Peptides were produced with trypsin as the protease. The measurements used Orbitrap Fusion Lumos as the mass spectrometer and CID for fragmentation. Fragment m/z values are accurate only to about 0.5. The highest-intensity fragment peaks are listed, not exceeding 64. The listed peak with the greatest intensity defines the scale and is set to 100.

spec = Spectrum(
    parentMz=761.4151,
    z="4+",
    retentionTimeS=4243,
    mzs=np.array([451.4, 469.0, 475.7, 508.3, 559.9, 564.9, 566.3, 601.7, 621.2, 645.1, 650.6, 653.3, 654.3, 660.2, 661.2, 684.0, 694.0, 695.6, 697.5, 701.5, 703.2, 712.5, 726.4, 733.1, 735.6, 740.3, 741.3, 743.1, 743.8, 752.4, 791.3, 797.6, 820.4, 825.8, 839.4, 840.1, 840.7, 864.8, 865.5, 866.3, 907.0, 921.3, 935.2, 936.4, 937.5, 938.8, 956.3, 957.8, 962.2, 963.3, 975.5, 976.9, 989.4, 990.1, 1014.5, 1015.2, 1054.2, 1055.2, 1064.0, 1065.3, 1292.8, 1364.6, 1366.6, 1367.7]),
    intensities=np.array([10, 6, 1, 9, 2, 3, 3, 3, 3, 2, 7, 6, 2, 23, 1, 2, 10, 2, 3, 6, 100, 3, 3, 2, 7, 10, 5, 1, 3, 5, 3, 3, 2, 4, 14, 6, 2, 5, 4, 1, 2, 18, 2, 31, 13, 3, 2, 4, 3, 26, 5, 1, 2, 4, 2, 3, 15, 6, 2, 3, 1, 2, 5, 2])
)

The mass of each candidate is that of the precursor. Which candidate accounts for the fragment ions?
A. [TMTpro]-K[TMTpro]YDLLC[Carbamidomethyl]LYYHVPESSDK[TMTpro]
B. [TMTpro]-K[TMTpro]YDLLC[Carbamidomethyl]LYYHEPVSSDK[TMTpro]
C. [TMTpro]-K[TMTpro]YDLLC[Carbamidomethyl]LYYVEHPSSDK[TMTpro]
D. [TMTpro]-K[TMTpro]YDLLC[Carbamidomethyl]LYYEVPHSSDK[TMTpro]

Option B.

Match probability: 99%
Explained peaks:
y1: 451.4
b3++: 508.3
b4++: 564.9
y2: 566.3
y8++: 601.7
y3: 653.3
y3 iso1: 654.3
b10+++: 660.2
b6++: 701.5
b11+++: 703.2
y4: 740.3
y4 iso1: 741.3
y5: 839.4
b9++: 921.3
y6: 936.4
y6 iso1: 937.5
y14++: 1014.5
b11++: 1054.2